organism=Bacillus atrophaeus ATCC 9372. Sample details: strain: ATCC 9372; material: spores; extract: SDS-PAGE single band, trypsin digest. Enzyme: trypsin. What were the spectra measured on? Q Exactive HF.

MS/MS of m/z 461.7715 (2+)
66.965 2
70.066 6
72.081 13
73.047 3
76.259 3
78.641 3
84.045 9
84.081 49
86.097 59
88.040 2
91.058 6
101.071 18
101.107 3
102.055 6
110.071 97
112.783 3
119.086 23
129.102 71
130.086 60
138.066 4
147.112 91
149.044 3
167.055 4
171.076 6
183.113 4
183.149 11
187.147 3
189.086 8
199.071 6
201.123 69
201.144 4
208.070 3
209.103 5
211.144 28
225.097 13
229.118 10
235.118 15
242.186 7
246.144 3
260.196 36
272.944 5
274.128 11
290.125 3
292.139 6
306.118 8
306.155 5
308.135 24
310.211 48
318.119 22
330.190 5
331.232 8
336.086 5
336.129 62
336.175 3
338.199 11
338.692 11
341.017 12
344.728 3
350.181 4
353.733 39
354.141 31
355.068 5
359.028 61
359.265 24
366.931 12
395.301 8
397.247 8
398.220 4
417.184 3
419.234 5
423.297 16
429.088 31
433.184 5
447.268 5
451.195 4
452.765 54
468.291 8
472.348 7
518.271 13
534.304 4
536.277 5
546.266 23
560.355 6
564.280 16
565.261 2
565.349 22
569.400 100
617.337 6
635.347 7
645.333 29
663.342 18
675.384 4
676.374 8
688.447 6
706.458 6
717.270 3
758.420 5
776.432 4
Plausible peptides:
1. ESHPIVLK (confident)
Formula: C42H71N11O12 | Monoisotopic mass: 921.5284 Da | Precursor mass error: +0.1 ppm | Intensity explained: 67% | Backbone bonds with an ion: 7 of 7
Fragment assignments:
147.112  y1
260.196  y2
359.265  y3
472.348  y4
569.400  y5
706.458  y6
353.733  y6++
397.247  y7++
354.141  b3
451.195  b4
564.280  b5
663.342  b6
776.432  b7
129.102  y1-H2O
130.086  y1-NH3
242.186  y2-H2O
199.071  b2-H2O
336.129  b3-H2O
433.184  b4-H2O
546.266  b5-H2O
645.333  b6-H2O
758.420  b7-H2O
102.055  a1
189.086  a2
635.347  a6
452.765  prec-H2O++
183.149  internal PI-CO
211.144  internal PI
225.097  internal SH
235.118  internal HP
310.211  internal PIV
423.297  internal PIVL
447.268  internal HPIV
70.066  imm. P
72.081  imm. V
84.045  imm. E-H2O
84.081  imm. K-NH3
86.097  imm. L/I
101.107  imm. K
110.071  imm. H